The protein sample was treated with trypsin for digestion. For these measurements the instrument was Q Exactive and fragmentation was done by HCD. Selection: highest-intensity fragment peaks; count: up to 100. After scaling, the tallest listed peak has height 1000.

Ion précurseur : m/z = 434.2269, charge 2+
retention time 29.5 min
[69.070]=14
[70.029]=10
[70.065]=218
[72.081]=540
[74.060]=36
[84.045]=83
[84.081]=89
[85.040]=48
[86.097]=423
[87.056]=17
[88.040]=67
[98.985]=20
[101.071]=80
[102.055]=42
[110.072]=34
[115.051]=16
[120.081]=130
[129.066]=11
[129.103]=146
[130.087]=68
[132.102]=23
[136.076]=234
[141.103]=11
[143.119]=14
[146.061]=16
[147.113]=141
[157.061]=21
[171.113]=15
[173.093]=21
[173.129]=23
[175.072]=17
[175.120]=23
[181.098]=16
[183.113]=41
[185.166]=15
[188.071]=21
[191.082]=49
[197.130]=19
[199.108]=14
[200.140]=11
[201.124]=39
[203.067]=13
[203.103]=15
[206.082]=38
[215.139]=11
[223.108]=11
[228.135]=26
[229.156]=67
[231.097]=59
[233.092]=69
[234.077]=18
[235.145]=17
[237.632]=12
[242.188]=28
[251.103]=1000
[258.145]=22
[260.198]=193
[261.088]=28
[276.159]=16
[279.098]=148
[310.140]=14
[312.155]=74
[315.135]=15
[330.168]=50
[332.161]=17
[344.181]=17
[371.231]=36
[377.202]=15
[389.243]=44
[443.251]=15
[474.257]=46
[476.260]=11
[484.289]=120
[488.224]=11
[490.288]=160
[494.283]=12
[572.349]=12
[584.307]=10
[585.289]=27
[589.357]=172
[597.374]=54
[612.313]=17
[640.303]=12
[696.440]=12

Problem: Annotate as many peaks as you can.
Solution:
72.081  V immonium
74.060  T immonium
84.045  E-H2O immonium
84.081  K-NH3 immonium
86.097  L/I immonium
88.040  a1
102.055  E immonium
129.103  y1-H2O
130.087  y1-NH3
136.076  Y immonium
147.113  y1
173.129  internal VT-CO
183.113  internal VT-H2O
201.124  internal VT
203.103  internal TE-CO
231.097  internal TE
242.188  y2-H2O
251.103  a2
260.198  y2
261.088  b2-H2O
279.098  b2
312.155  internal VTE-H2O
330.168  internal VTE
344.181  internal TEL
371.231  y3-H2O
389.243  y3
443.251  internal VTEL
490.288  y4
589.357  y5

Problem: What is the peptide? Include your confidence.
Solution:
1. DYVTELK, confident

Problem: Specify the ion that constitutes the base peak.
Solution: That peak, m/z 251.103, is a2: the first 2 residues (DY), charge 1+, minus CO.